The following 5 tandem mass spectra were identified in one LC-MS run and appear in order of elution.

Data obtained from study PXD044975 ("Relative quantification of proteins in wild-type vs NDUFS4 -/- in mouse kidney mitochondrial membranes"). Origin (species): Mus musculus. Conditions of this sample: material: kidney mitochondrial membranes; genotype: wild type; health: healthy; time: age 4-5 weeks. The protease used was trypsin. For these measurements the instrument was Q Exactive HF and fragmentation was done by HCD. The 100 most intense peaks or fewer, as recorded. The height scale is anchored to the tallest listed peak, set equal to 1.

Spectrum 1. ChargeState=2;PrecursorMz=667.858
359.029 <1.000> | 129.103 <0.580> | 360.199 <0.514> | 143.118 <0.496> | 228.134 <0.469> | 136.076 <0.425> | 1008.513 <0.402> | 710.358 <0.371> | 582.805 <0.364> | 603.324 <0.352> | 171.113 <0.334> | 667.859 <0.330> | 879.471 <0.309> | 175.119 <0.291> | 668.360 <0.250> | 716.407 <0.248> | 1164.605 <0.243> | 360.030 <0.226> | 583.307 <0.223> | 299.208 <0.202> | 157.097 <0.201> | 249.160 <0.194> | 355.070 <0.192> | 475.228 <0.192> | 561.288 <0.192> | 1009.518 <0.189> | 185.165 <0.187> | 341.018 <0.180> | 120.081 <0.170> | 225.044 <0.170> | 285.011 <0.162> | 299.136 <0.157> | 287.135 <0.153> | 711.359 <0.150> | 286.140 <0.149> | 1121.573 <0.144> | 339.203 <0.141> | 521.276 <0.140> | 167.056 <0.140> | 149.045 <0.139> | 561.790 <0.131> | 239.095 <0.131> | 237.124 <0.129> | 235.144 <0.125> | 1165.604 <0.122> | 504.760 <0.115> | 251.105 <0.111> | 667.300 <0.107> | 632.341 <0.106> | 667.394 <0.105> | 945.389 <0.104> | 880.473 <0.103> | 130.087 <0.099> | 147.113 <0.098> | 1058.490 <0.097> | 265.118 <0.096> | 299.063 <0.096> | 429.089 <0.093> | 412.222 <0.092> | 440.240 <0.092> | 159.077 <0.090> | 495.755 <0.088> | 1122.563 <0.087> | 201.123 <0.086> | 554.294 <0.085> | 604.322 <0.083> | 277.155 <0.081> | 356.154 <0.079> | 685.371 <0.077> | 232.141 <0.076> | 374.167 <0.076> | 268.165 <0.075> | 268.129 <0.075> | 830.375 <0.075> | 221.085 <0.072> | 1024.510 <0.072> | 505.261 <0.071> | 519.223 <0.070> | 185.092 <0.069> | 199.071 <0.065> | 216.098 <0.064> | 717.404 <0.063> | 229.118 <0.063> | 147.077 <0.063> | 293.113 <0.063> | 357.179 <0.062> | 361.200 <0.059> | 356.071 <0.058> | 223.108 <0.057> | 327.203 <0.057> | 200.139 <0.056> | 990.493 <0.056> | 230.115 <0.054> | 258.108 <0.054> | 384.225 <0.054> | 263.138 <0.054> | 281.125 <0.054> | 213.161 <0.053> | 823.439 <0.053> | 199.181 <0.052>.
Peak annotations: 175.119 [y1 +R], 360.199 [y3 +GQ], 475.228 [y4 +D], 603.324 [y5 +K], 716.407 [y6 +I], 879.471 [y7 +Y], 440.240 [y7++], 1008.513 [y8 +E], 504.760 [y8++], 554.294 [y9++ +V], 1164.605 [y10 +G], 582.805 [y10++], 632.341 [y11++ +V], 171.113 [b2 +AV], 228.134 [b3 +G], 327.203 [b4 +V], 990.493 [y8-H2O], 495.755 [y8-H2O++], 143.118 [a2], 200.139 [a3], 299.208 [a4], 667.859 [precursor++], 268.129 [int(GVE-H2O)], 286.140 [int(GVE)], 136.076 [imm(Y)], 361.200 [y3 iso1], 505.261 [y8++ iso1], 583.307 [y10++ iso1], 604.322 [y5 iso1], 668.360 [precursor++ iso1], 717.404 [y6 iso1], 880.473 [y7 iso1], 1009.518 [y8 iso1], 1165.604 [y10 iso1]
Hits:
#1 AVGVEYIKDGQR (confidence 0.99)
Modified residues: none; Theoretical neutral mass: 1333.6990 Da; Matched intensity: 46%; Neutral mass: 1333.701 Da

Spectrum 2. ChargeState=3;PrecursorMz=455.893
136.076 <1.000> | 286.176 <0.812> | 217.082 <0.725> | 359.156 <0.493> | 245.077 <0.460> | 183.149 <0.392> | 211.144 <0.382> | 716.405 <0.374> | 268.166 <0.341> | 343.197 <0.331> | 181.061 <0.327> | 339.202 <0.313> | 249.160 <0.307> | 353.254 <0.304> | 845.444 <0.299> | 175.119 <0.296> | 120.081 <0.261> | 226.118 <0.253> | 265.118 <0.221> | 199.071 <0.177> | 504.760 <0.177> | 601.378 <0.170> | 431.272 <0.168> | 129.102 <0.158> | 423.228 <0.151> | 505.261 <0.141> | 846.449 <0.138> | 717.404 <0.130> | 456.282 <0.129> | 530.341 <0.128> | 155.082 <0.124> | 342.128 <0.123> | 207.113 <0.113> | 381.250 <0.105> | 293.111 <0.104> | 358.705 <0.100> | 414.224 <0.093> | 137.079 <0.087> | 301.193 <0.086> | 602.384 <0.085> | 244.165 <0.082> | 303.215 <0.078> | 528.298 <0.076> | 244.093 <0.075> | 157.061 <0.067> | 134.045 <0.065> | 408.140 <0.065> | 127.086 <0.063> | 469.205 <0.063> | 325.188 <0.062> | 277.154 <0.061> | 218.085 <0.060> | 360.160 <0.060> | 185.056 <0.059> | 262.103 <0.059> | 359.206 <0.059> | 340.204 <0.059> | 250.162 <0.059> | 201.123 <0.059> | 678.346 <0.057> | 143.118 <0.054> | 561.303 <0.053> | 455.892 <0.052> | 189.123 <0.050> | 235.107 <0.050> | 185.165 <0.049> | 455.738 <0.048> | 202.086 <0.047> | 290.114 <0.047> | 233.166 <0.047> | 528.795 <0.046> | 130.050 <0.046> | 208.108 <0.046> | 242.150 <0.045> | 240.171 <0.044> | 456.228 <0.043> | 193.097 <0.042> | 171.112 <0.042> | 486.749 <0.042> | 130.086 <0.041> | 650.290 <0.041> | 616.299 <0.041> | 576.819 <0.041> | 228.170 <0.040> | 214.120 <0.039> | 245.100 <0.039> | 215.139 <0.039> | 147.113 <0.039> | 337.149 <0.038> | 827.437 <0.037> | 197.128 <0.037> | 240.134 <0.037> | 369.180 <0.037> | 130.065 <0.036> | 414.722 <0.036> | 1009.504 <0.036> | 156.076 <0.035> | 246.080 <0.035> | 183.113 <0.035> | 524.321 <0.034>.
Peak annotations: 175.119 [y1 +R], 303.215 [y2 +K], 431.272 [y3 +Q], 530.341 [y4 +V], 601.378 [y5 +A], 301.193 [y5++], 716.405 [y6 +D], 358.705 [y6++], 845.444 [y7 +E], 423.228 [y7++], 504.760 [y8++ +Y], 561.303 [y9++ +L], 245.077 [b2 +DE], 827.437 [y7-H2O], 414.224 [y7-H2O++], 217.082 [a2], 455.892 [precursor+++], 408.140 [int(YED)], 136.076 [imm(Y)], 137.079 [imm(Y) iso1], 218.085 [a2 iso1], 246.080 [b2 iso1], 359.206 [y6++ iso1], 414.722 [y7-H2O++ iso1], 456.228 [precursor+++ iso1], 505.261 [y8++ iso1], 602.384 [y5 iso1], 717.404 [y6 iso1], 846.449 [y7 iso1]
Hits:
#1 DELYEDAVQKR (confidence 0.99)
Modified residues: none; Theoretical neutral mass: 1364.6572 Da; Matched intensity: 39%; Neutral mass: 1364.657 Da

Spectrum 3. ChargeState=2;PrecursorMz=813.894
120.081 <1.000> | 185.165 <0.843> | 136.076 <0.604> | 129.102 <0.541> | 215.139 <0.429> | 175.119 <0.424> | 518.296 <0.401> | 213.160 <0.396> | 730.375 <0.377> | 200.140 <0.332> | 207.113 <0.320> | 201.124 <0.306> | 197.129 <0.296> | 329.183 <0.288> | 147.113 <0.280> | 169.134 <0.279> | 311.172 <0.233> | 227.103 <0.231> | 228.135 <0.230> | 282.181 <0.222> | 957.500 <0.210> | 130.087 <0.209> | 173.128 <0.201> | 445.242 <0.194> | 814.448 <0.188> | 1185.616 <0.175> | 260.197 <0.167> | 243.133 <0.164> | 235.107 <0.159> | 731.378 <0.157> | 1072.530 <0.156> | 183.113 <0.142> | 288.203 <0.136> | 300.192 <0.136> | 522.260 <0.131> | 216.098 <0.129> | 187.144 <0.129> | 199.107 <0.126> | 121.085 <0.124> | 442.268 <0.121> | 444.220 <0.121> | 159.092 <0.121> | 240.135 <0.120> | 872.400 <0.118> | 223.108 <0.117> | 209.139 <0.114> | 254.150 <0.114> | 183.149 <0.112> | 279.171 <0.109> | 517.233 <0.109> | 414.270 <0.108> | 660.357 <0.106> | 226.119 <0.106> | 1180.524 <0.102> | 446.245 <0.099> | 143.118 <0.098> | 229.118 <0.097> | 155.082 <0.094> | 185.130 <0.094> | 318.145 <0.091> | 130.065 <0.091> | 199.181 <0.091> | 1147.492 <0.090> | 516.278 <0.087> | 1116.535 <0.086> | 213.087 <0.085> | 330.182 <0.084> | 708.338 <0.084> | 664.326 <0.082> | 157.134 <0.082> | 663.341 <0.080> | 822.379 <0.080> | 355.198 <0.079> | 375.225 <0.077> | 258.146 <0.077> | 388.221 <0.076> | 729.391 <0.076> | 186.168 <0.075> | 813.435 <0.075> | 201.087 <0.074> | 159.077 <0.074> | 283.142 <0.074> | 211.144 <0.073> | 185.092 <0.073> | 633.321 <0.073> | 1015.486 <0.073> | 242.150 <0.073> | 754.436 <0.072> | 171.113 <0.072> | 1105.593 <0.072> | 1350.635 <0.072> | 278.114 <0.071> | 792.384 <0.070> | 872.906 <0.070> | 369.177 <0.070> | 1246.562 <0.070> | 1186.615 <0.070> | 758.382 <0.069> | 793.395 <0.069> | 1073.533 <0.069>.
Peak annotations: 147.113 [y1 +K], 260.197 [y2 +L], 375.225 [y3 +D], 522.260 [y4 +M[Oxidation]], 708.338 [y5 +W], 822.379 [y6 +N], 1180.524 [y9 +TEQ], 213.160 [b2 +VL], 300.192 [b3 +S], 129.102 [y1-H2O], 130.087 [y1-NH3], 758.382 [y6-CH4SO], 1015.486 [y8-CH4SO], 1116.535 [y9-CH4SO], 1350.635 [y11-CH4SO], 282.181 [b3-H2O], 185.165 [a2], 120.081 [imm(F)], 159.092 [imm(W)], 121.085 [imm(F) iso1], 186.168 [a2 iso1]
Hits:
#1 VLSFTEQNWM[Oxidation]DLK (confidence 0.99)
Modified residues: oxidation on M10; Theoretical neutral mass: 1625.7759 Da; Matched intensity: 30%; Neutral mass: 1625.773 Da

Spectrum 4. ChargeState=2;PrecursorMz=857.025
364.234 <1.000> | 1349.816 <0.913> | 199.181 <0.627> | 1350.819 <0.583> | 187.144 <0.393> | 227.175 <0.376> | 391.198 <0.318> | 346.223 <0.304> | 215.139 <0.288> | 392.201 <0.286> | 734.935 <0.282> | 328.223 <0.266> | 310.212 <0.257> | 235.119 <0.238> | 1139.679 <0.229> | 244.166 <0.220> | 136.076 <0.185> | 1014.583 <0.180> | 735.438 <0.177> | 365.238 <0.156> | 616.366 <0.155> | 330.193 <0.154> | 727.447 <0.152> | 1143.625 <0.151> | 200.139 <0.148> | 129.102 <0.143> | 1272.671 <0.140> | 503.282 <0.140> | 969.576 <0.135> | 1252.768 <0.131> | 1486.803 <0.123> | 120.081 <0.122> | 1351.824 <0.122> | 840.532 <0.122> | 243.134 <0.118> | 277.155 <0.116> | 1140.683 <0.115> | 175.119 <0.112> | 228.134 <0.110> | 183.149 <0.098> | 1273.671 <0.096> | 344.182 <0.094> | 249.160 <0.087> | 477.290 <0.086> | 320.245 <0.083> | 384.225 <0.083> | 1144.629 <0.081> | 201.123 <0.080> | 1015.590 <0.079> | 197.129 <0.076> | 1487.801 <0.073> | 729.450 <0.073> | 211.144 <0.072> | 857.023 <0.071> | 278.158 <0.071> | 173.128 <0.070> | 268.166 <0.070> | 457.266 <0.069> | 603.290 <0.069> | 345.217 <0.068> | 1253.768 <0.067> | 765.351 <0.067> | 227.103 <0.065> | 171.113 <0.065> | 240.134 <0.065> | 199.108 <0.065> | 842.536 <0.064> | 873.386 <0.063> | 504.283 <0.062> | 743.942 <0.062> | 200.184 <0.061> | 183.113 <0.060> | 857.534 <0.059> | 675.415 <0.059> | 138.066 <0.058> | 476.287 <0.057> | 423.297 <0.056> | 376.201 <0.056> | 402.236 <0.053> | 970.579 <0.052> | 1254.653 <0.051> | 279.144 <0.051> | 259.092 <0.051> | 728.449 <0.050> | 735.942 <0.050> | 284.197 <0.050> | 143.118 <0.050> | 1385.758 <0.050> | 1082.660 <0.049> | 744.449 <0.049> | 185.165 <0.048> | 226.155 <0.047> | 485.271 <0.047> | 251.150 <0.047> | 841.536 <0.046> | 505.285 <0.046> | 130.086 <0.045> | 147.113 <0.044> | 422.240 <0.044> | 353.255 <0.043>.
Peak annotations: 175.119 [y1 +R], 727.447 [y6], 840.532 [y7 +L], 969.576 [y8 +E], 1082.660 [y9 +I], 1139.679 [y10 +G], 1252.768 [y11 +L], 1349.816 [y12 +P], 675.415 [y12++], 743.942 [y13++ +H], 227.175 [b2 +LL], 364.234 [b3 +H], 476.287 [y8-H2O++], 734.935 [y13-H2O++], 346.223 [b3-H2O], 199.181 [a2], 857.023 [precursor++], 268.166 [int(PLG)], 284.197 [int(LGI)], 200.184 [a2 iso1], 365.238 [b3 iso1], 728.449 [y6 iso1], 735.438 [y13-H2O++ iso1], 735.942 [y13-H2O++ iso2], 744.449 [y13++ iso1], 841.536 [y7 iso1], 970.579 [y8 iso1], 1140.683 [y10 iso1], 1253.768 [y11 iso1], 1350.819 [y12 iso1], 1351.824 [y12 iso2]
Hits:
#1 LLHPLGIELPLQTLR (confidence 0.99)
Modified residues: none; Theoretical neutral mass: 1712.0349 Da; Matched intensity: 47%; Neutral mass: 1712.035 Da
Another precursor seems to contribute: IITLEEGDLILTGTPK (2+), giving 147.113 [y1], 244.166 [y2], 328.223 [b3], 345.217 [y3], 402.236 [y4], 503.282 [y5], 616.366 [y6], 729.450 [y7], 842.536 [y8], 1014.583 [y10], 1143.625 [y11], 1272.671 [y12], 1385.758 [y13], 1486.803 [y14]

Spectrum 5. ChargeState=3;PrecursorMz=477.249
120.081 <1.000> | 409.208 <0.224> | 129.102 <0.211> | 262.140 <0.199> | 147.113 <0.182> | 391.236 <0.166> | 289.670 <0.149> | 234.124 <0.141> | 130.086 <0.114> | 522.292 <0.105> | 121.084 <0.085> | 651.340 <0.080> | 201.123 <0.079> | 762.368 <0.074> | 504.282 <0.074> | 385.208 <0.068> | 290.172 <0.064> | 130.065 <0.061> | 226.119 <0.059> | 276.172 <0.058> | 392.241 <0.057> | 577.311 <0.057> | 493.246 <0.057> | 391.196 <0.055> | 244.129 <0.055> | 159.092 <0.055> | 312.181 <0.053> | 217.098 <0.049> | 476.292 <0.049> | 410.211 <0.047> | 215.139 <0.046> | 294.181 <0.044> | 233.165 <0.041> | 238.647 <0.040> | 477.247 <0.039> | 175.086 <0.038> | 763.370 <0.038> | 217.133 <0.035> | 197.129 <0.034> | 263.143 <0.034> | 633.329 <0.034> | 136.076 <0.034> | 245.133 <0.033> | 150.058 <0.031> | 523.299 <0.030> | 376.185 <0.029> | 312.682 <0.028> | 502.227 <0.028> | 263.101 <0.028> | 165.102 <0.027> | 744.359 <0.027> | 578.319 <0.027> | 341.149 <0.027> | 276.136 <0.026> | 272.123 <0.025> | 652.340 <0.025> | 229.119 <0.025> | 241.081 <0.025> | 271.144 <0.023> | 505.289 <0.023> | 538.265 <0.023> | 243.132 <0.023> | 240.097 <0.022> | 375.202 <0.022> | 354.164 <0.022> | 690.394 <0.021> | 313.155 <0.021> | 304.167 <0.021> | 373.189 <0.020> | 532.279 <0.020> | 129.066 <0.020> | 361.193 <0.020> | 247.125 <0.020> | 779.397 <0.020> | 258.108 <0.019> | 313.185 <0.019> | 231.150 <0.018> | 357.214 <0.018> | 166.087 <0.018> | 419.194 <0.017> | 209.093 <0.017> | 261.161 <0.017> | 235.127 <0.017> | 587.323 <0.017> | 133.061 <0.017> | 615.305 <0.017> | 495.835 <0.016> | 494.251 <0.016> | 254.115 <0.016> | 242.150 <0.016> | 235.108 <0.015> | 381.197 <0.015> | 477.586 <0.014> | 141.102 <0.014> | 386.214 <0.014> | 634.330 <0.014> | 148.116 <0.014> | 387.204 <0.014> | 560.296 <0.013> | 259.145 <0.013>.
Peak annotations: 147.113 [y1 +K], 262.140 [y2 +D], 409.208 [y3 +F], 522.292 [y4 +I], 276.172 [b2 +FK], 391.196 [b3 +D], 504.282 [b4 +I], 651.340 [b5 +F], 779.397 [b6 +Q], 129.102 [y1-H2O], 130.086 [y1-NH3], 244.129 [y2-H2O], 259.145 [b2-NH3], 373.189 [b3-H2O], 633.329 [b5-H2O], 381.197 [b6-H2O++], 477.247 [precursor+++], 201.123 [int(DI-CO)], 215.139 [int(EI-CO)], 229.119 [int(DI)], 233.165 [int(IF-CO)], 235.108 [int(FD-CO)], 240.097 [int(QE-H2O)], 243.132 [int(EI)], 258.108 [int(QE)], 261.161 [int(IF)], 263.101 [int(FD)], 276.136 [int(FQ)], 357.214 [int(KDI)], 376.185 [int(DIF)], 120.081 [imm(F)], 121.084 [imm(F) iso1], 148.116 [y1 iso1], 263.143 [y2 iso1], 410.211 [y3 iso1], 477.586 [precursor+++ iso1], 505.289 [b4 iso1], 523.299 [y4 iso1], 634.330 [b5-H2O iso1], 652.340 [b5 iso1]
Hits:
#1 FKDIFQEIFDK (confidence 0.99)
Modified residues: none; Theoretical neutral mass: 1428.7289 Da; Matched intensity: 59%; Neutral mass: 1428.725 Da